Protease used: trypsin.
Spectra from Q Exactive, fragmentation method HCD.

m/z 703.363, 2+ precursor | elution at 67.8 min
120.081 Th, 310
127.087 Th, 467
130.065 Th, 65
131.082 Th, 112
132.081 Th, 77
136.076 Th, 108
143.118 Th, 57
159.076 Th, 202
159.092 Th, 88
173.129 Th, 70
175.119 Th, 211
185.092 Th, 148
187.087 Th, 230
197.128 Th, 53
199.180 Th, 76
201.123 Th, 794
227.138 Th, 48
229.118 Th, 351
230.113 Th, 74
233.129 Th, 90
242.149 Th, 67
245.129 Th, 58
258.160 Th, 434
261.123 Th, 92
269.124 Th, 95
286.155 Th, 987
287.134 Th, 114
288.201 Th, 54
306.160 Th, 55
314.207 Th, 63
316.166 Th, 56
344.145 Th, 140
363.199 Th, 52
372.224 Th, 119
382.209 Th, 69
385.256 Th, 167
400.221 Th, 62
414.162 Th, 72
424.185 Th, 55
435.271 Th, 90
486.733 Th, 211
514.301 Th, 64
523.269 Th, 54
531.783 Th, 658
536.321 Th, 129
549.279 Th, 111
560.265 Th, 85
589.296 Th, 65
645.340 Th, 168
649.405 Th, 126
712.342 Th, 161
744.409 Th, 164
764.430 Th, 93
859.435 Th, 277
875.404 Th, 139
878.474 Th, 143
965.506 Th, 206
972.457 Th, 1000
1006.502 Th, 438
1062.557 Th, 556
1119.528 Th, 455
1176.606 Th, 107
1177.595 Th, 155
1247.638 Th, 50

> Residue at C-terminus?
Arginine, i.e. R.

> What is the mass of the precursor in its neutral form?
With 1.00728 as the proton mass, (m/z − 1.00728) × 2 = 1404.711 Da.

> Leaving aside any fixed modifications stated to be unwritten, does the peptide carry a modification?
No, none.

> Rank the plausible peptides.
SAAGLFDVMEPLR, probability 99%

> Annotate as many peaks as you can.
1006.502 -> y(8) | 120.081 -> immonium F | 859.435 -> y(7) | 175.119 -> y(1) | 159.076 -> b(2) | 645.340 -> y(5) | 385.256 -> y(3) | 744.409 -> y(6) | 372.224 -> a(5) | 287.134 -> b(4) | 131.082 -> a(2) | 1176.606 -> y(10) | 269.124 -> b(4)-H2O | 230.113 -> b(3) | 382.209 -> b(5)-H2O | 242.149 -> internal AGL | 514.301 -> y(4) | 400.221 -> b(5) | 288.201 -> y(2) | 1247.638 -> y(11)
Looks chimeric with: DLDPSNDLTFLR, 2+, precursor 703.35. Ions: 229.118 -> b(2) | 344.145 -> b(3) | 435.271 -> y(3) | 536.321 -> y(4) | 649.405 -> y(5) | 764.430 -> y(6) | 878.474 -> y(7) | 965.506 -> y(8) | 1062.557 -> y(9)